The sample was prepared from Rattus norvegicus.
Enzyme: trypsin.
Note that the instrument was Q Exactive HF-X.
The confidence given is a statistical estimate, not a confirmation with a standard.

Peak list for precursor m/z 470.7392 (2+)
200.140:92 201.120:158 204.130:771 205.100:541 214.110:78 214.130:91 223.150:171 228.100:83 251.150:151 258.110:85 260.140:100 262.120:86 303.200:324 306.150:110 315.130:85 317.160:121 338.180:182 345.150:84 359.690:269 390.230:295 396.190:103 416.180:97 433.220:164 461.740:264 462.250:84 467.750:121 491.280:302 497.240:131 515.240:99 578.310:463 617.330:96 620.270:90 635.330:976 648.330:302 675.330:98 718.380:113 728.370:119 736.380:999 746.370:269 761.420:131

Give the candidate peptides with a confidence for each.
- GFTGSTSVGK (99%)

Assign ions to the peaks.
204.130 y2
205.100 b2
303.200 y3
345.150 b4-18
359.690 y8-18^2
390.230 y4
433.220 y9-18^2
461.740 precursor-18^2
491.280 y5
578.310 y6
617.330 y7-18
620.270 b7-18
635.330 y7
718.380 y8-18
736.380 y8

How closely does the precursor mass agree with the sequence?
Computed m/z 470.7404, giving -2.5 ppm error.

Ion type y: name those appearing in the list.
y2, y3, y4, y5, y6, y7 and y8.

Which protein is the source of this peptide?
10-formyltetrahydrofolate dehydrogenase (Aldh1l2, A0A8I5ZRH3), residues 668 to 677.

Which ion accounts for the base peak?
mz=736.380; ion=y8; description=the last 8 residues (TGSTSVGK), charge 1+